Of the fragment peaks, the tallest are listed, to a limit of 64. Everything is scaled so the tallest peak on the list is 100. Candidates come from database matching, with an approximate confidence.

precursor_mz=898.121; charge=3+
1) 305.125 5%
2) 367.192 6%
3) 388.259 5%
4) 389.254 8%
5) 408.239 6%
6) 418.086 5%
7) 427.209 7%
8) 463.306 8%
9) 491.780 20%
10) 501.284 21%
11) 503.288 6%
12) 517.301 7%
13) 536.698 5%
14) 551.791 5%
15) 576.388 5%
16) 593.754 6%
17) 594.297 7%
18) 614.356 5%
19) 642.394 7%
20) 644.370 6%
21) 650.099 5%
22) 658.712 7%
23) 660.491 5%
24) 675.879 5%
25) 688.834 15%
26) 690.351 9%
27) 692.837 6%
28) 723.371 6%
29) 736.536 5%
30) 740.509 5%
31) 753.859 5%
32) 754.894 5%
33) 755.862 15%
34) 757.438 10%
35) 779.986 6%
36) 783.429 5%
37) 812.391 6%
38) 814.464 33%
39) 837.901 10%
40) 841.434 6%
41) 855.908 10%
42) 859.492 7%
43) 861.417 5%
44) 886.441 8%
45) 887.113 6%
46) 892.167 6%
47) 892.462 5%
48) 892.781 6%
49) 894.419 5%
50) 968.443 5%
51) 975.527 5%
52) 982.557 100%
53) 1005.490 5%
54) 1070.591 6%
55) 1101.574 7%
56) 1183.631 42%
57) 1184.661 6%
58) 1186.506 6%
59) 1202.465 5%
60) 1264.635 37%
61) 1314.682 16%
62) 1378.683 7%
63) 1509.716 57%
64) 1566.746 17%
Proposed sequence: HVLIFFTDGAYNMGGSPAPTVEQIK
Match confidence: secure
Lower-ranked matches: none close
PTMs: none; Intensity explained: 55%; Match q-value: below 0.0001; Order not shown by the fragments: H1-I4, T7-A10, P17-A18, P19-V21, Q23-K25
Assigned peaks: 388.26 y3, 463.31 b4, 491.78 y9++, 517.30 y4, 757.44 b6, 812.39 b15++, 814.46 y7, 855.91 b16++, 968.44 y19++, 982.56 y9, 1101.57 b10, 1183.63 y12, 1264.64 b11, 1314.68 y13, 1378.68 b12, 1509.72 b13, 1566.75 b14

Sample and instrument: Whole fluids stacked on NuPAGE gel and in-gel trypsin digested; HPLC fractions digested in solution. nanoLC on Aurora C18 column with 120 min (fluids) or 40 min (fractions) gradient, timsTOF Pro PASEF DDA. Enzyme: trypsin. Instrument: timsTOF Pro.